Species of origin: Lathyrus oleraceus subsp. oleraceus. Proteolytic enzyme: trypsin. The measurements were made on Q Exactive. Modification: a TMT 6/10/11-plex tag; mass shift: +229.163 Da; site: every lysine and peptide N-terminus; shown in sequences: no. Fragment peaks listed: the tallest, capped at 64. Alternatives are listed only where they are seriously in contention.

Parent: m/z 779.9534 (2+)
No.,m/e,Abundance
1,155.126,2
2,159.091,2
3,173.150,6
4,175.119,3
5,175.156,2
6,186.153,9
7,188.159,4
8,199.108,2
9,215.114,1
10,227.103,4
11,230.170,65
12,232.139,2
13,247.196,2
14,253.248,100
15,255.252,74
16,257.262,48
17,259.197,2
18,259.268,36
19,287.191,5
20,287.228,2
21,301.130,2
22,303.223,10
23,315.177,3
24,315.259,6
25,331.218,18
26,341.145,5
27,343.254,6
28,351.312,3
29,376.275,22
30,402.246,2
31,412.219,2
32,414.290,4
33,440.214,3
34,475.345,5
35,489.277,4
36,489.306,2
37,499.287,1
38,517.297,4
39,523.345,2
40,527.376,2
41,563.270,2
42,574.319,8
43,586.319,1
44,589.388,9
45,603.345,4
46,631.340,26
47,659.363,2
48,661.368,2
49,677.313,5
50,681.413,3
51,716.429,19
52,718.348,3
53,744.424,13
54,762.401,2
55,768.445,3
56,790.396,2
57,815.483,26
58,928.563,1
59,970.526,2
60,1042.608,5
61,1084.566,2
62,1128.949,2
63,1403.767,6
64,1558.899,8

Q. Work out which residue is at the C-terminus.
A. That is lysine (K).

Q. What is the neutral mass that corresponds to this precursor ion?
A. Result 1557.892 Da; calc: (m/z − 1.00728) × 2.

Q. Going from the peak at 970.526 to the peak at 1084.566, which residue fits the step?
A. The residue matching the gap of 114.040 is asparagine (N), residue mass 114.043.

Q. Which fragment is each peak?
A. 230.170: cleaved tag; 815.483: y5; 631.340: b4; 376.275: y1; 716.429: a5; 331.218: b1; 744.424: b5; 303.223: a1; 589.388: y3; 574.319: b3; 1558.899: parent; 341.145: int. PEN; 1042.608: y8; 475.345: y2; 603.345: a4; 517.297: b2; 440.214: int. PENV; 301.130: int. WGG; 970.526: b7; 1084.566: b8; 489.306: a2; 159.091: W immonium; 928.563: y6; 499.287: b2-H2O

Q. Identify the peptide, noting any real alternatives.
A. {"TWGGLPENVK": "99%"}